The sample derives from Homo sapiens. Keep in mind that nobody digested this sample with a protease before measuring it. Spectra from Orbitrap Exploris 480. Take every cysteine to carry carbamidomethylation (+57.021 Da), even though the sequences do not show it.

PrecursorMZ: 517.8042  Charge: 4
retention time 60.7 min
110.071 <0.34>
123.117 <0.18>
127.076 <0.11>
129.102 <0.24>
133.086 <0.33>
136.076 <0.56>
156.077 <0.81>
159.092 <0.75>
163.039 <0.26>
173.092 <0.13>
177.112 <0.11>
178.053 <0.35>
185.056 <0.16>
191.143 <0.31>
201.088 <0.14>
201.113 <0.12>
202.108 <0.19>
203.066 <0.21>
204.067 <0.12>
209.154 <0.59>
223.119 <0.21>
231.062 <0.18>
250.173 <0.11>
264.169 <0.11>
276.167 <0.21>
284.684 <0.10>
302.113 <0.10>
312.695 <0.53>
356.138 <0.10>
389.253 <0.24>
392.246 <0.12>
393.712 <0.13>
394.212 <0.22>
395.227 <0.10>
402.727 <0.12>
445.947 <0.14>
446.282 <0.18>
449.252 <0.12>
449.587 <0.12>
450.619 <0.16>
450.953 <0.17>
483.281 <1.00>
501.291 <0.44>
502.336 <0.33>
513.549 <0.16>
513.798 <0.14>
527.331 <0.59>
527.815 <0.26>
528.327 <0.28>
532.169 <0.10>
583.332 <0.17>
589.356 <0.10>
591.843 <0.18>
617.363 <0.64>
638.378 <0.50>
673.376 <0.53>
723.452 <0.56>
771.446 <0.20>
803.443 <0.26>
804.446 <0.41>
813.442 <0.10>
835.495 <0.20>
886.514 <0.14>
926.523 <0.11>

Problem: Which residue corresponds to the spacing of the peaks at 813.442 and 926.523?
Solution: With a residue mass of 113.084, leucine or isoleucine (L/I) matches the gap of 113.081.

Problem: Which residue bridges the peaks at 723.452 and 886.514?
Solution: Taking the difference yields 163.062, in agreement with tyrosine (Y), residue mass 163.063.

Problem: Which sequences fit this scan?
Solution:
  SVRLAPVYQKLLERMKH [high, 99%]

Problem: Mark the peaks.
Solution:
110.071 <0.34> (immonium H)
123.117 <0.18> (unknown)
127.076 <0.11> (unknown)
129.102 <0.24> (unknown)
133.086 <0.33> (unknown)
136.076 <0.56> (immonium Y)
156.077 <0.81> (y1)
159.092 <0.75> (unknown)
163.039 <0.26> (unknown)
173.092 <0.13> (unknown)
177.112 <0.11> (unknown)
178.053 <0.35> (unknown)
185.056 <0.16> (unknown)
191.143 <0.31> (unknown)
201.088 <0.14> (unknown)
201.113 <0.12> (unknown)
202.108 <0.19> (unknown)
203.066 <0.21> (unknown)
204.067 <0.12> (unknown)
209.154 <0.59> (unknown)
223.119 <0.21> (unknown)
231.062 <0.18> (unknown)
250.173 <0.11> (unknown)
264.169 <0.11> (b5^2+)
276.167 <0.21> (unknown)
284.684 <0.10> (unknown)
302.113 <0.10> (unknown)
312.695 <0.53> (b6^2+)
356.138 <0.10> (unknown)
389.253 <0.24> (unknown)
392.246 <0.12> (unknown)
393.712 <0.13> (unknown)
394.212 <0.22> (unknown)
395.227 <0.10> (unknown)
402.727 <0.12> (unknown)
445.947 <0.14> (unknown)
446.282 <0.18> (unknown)
449.252 <0.12> (y10^3+)
449.587 <0.12> (y10^3+ isotope)
450.619 <0.16> (unknown)
450.953 <0.17> (unknown)
483.281 <1.00> (unknown)
501.291 <0.44> (unknown)
502.336 <0.33> (unknown)
513.549 <0.16> (prec-NH3^4+)
513.798 <0.14> (prec-NH3^4+ isotope)
527.331 <0.59> (b5)
527.815 <0.26> (y8^2+)
528.327 <0.28> (unknown)
532.169 <0.10> (unknown)
583.332 <0.17> (y9-NH3^2+)
589.356 <0.10> (unknown)
591.843 <0.18> (y9^2+)
617.363 <0.64> (unknown)
638.378 <0.50> (b16^3+)
673.376 <0.53> (y10^2+)
723.452 <0.56> (b7)
771.446 <0.20> (unknown)
803.443 <0.26> (unknown)
804.446 <0.41> (unknown)
813.442 <0.10> (y6)
835.495 <0.20> (unknown)
886.514 <0.14> (b8)
926.523 <0.11> (y7)

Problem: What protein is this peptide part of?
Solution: Transforming growth factor-beta-induced protein ig-h3 (TGFBI, Q15582), residues 667 to 683.

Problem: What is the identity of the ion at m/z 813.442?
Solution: The identity of the m/z 813.442 peak is y6: the last 6 residues (LERMKH), charge 1+.